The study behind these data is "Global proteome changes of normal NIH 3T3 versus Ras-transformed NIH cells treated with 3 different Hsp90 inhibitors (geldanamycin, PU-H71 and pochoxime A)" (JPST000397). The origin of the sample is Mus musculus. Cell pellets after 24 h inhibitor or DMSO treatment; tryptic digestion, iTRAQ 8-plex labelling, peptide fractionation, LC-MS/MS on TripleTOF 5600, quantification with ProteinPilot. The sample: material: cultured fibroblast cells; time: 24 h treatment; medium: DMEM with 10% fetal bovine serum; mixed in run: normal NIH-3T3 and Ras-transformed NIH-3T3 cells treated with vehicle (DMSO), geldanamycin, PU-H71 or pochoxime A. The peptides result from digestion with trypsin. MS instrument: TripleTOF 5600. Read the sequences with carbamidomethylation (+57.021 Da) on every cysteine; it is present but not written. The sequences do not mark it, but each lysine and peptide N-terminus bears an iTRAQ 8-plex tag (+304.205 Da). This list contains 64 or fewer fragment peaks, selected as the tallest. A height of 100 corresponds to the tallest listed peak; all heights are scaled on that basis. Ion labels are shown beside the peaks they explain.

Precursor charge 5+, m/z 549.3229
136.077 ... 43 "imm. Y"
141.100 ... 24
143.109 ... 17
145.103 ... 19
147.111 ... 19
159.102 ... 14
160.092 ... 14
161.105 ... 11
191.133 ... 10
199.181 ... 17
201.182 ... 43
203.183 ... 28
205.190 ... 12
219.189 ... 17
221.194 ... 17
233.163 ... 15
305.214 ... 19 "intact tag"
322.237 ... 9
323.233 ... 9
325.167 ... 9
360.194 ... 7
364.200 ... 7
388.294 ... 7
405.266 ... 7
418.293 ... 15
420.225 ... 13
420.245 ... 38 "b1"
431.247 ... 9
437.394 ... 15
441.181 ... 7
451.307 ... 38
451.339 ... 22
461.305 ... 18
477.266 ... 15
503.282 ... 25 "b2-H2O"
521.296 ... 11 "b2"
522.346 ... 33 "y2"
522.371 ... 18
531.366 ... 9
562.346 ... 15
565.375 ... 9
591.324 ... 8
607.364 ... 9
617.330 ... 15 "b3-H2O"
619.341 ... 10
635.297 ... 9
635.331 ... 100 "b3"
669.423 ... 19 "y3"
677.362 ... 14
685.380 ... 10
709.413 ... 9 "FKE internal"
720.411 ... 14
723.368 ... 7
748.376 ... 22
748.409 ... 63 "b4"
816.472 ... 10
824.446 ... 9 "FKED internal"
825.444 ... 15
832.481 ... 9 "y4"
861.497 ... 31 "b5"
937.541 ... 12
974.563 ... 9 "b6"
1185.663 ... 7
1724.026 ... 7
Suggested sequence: DTNLLILFKEDYFAK
Probability correct: 99%
PTMs: only the fixed ones
Calculated mass: 2741.5772 Da
Protein match: Lupus La protein homolog (Ssb, P32067)
Protein's organism: Mus musculus
Neutral mass: 2741.578 Da
Stretches of unproven order: L7-D11, A14-K15